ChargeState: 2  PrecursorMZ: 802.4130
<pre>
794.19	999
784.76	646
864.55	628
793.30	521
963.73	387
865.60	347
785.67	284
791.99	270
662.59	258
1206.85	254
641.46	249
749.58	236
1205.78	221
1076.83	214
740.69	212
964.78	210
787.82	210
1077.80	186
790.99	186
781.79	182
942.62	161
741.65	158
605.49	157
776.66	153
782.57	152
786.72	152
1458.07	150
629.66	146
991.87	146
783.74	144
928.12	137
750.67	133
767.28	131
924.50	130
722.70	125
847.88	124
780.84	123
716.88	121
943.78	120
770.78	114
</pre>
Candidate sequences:
* EVAVELVDSGGSQSVK [very strong, 99%]
Mods: none
Monoisotopic mass: 1602.8101 Da
Precursor mass error: +0.9 ppm
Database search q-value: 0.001
Organism: Selaginella moellendorffii
Termini: one end was not made by the enzyme
Peak annotations: {"y6+": 605.49, "b6+": 641.46, "y7+": 662.59, "b7-H2O+": 722.70, "b7+": 740.69, "y8+": 749.58, "y8+ 13C": 750.67, "prec-H2O++": 793.30, "y9+": 864.55, "y9+ 13C": 865.60, "b9-H2O+": 924.50, "b9+": 942.62, "b9+ 13C": 943.78, "y10+": 963.73, "y10+ 13C": 964.78, "y11+": 1076.83, "y12+": 1205.78, "b15+ or y15-NH3+": 1458.07}

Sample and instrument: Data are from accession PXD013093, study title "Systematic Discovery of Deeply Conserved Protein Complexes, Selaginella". In terms of species, the sample is from Selaginella moellendorffii. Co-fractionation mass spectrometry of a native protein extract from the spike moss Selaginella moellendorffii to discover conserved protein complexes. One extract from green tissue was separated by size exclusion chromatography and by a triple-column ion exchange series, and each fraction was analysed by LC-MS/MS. Sample conditions: run type: fraction series; material: green tissue; extract: native protein extract, size exclusion chromatography; fraction: SEC fraction 26. The proteins underwent trypsin digestion. The spectra were recorded on Orbitrap Fusion Lumos. Fragment m/z values are accurate only to about 0.5.